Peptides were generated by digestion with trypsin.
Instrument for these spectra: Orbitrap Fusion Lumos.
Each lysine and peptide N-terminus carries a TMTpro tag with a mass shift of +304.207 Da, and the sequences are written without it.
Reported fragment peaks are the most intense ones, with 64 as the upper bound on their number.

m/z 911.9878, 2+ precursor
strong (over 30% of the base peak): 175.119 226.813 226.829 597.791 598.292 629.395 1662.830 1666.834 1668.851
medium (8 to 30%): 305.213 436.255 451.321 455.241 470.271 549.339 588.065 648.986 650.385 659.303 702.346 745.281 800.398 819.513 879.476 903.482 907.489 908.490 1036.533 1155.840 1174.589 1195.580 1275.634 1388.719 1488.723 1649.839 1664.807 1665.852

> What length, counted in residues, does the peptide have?
12 residues in total.

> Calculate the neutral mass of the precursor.
1821.961 Da, the result of (m/z minus 1.00728) times 2.

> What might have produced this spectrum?
MLTHEYDLLIDR (0.99)

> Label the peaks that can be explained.
175.119: y1
305.213: whole tag
436.255: b1
549.339: b2
597.791: b7 2+
629.395: y5
650.385: b3
903.482: p-NH3 2+
907.489: y7
1036.533: y8

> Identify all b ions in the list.
b1, b2, b3 and b7.